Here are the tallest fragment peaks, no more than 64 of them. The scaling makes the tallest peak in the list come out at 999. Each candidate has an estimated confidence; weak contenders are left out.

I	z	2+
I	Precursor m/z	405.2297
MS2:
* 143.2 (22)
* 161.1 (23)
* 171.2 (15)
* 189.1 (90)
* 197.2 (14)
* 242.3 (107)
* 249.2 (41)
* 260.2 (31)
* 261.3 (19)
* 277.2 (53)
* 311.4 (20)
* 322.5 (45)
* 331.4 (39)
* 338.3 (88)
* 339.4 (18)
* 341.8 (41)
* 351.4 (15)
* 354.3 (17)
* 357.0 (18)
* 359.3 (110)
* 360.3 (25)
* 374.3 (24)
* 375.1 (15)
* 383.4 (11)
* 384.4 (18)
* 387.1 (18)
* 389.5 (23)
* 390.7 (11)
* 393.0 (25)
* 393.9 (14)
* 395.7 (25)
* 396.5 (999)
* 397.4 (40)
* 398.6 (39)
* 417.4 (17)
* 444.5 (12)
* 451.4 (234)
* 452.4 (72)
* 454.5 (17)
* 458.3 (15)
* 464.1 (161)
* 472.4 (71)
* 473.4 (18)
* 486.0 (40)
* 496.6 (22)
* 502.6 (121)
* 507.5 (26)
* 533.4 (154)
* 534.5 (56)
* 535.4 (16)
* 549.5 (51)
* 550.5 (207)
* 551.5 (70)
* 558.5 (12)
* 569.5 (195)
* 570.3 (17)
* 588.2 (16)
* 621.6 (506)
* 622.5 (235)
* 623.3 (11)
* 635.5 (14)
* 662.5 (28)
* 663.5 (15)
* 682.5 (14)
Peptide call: STAVLYR (confident)
Modified residues: none; Chemical formula: C36H60N10O11; Explained intensity: 68%; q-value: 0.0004; From protein: Peptidase M16C associated domain-containing protein (SELMODRAFT_419272, D8S8E0); Residues: 96-102; Protein's organism: Selaginella moellendorffii; Neutral mass: 808.445 Da
What each peak is:
* 161.1 = a2
* 189.1 = b2
* 242.3 = b3-18
* 260.2 = b3
* 338.3 = y2
* 359.3 = b4
* 360.3 = b4 13C
* 396.5 = p-18^2+
* 451.4 = y3
* 452.4 = y3 13C
* 472.4 = b5
* 473.4 = b5 13C
* 533.4 = y4-17
* 534.5 = y4-17 13C
* 550.5 = y4
* 551.5 = y4 13C
* 621.6 = y5
* 622.5 = y5 13C

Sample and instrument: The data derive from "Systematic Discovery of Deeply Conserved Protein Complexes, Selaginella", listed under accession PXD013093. Sample origin: Selaginella moellendorffii. Sample conditions: run type: fraction series; material: green tissue; extract: native protein extract, size exclusion chromatography; fraction: SEC fraction 23. Digest: trypsin. The instrument used was Orbitrap Fusion Lumos. Fragments were measured at unit resolution, so match them within 0.5 m/z.